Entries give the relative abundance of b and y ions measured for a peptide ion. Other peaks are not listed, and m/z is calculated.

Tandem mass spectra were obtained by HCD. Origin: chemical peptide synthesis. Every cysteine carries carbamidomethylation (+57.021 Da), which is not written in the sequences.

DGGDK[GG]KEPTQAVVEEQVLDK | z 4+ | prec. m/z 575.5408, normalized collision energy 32
(1241.576 8) <b11>
(1170.539 7) <b10>
(959.504 42) <y8>
(913.432 7) <b16++>
(860.436 63) <y7>
(849.402 12) <b15++>
(844.380 29) <b7>
(784.881 22) <b14++>
(731.393 49) <y6>
(720.360 40) <b13++>
(715.337 6) <b6>
(670.826 90) <b12++>
(621.291 100) <b11++>
(609.290 6) <b16+++>
(602.351 41) <y5>
(585.773 36) <b10++>
(480.256 6) <y8++>
(474.292 63) <y4>
(375.224 65) <y3>
(345.104 8) <b4>
(262.140 45) <y2>
(173.056 5) <b2>
(147.113 43) <y1>

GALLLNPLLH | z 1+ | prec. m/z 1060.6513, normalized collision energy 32
(932.593 2) <y8>
(905.582 7) <b9>
(819.509 4) <y7>
(792.498 16) <b8>
(706.425 8) <y6>
(679.414 18) <b7>
(593.341 21) <y5>
(582.361 8) <b6>
(479.298 100) <y4>
(468.318 19) <b5>
(382.245 6) <y3>
(355.234 45) <b4>
(269.161 43) <y2>
(242.150 46) <b3>
(156.077 53) <y1>

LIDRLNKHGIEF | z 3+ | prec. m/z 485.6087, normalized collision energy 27
(853.525 2) <b7>
(725.430 2) <b6>
(671.367 74) <y11++>
(645.370 77) <b11++>
(614.825 100) <y10++>
(602.293 5) <y5>
(580.849 31) <b10++>
(557.312 8) <y9++>
(524.307 14) <b9++>
(498.303 2) <b4>
(495.796 2) <b8++>
(295.129 4) <y2>
(227.175 9) <b2>
(166.086 50) <y1>

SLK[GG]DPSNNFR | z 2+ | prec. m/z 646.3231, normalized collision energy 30
(1091.523 11) <y8>
(849.385 37) <y7>
(734.358 100) <y6>
(637.305 5) <y5>
(602.807 3) <y9++>
(558.288 8) <b4>
(550.273 2) <y4>
(546.265 18) <y8++>
(443.261 25) <b3>
(436.230 2) <y3>
(367.683 2) <y6++>
(322.187 2) <y2>
(201.123 4) <b2>
(175.119 5) <y1>

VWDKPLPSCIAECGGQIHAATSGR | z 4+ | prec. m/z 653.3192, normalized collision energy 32
(1414.649 5) <y14>
(1343.612 4) <y13>
(1267.650 2) <b11>
(1214.569 8) <y12>
(1196.613 3) <b10>
(1083.529 21) <b9>
(1054.539 15) <y11>
(1041.496 10) <y20++>
(997.517 6) <y10>
(992.970 2) <y19++>
(956.458 2) <b17++>
(940.496 7) <y9>
(936.428 28) <y18++>
(923.499 7) <b8>
(887.902 6) <y17++>
(844.386 6) <y16++>
(837.734 6) <y23+++>
(812.437 27) <y8>
(778.865 2) <b13++>
(775.707 11) <y22+++>
(764.370 22) <y15++>
(739.414 21) <b6>
(737.365 8) <y21+++>
(707.828 100) <y14++>
(699.353 84) <y7>
(694.667 3) <y20+++>
(672.310 51) <y13++>
(662.316 3) <y19+++>
(634.329 2) <b11++>
(626.330 4) <b5>
(624.621 16) <y18+++>
(607.788 79) <y12++>
(562.294 60) <y6>
(542.268 9) <b9++>
(527.773 46) <y11++>
(499.262 12) <y10++>
(491.257 37) <y5>
(462.253 6) <b8++>
(420.220 22) <y4>
(418.737 5) <b7++>
(406.722 8) <y8++>
(405.528 8) <y12+++>
(401.182 9) <b3>
(350.180 20) <y7++>
(319.172 11) <y3>
(314.170 2) <y9+++>
(286.155 33) <b2>
(246.132 10) <y5++>
(232.140 5) <y2>
(175.119 15) <y1>